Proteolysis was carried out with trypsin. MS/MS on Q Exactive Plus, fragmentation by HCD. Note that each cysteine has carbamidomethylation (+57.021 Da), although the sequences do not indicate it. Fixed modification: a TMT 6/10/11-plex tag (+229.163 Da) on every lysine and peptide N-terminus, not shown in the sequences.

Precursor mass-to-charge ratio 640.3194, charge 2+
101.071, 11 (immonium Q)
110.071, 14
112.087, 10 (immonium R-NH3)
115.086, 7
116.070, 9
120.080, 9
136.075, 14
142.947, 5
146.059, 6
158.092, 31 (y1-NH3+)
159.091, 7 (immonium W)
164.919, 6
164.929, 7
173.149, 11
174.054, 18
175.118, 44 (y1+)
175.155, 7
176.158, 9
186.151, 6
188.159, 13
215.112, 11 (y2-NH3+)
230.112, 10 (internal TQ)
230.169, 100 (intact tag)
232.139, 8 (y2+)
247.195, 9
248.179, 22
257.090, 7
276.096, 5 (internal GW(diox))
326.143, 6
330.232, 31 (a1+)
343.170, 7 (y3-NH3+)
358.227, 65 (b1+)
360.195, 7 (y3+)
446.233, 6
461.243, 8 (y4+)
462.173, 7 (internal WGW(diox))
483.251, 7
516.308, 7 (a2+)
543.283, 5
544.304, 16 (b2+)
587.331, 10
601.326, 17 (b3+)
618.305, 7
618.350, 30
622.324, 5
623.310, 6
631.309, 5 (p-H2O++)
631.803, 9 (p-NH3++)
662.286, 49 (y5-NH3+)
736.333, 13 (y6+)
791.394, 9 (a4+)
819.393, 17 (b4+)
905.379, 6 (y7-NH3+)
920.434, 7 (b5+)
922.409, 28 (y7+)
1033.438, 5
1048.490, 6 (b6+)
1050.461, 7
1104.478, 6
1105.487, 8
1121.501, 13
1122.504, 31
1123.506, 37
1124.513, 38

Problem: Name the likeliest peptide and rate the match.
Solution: QWGW(diox)TQGR
Probability correct: 90%

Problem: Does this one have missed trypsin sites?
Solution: The peptide contains none.

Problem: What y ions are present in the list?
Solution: y1, y2, y3, y4, y6 and y7.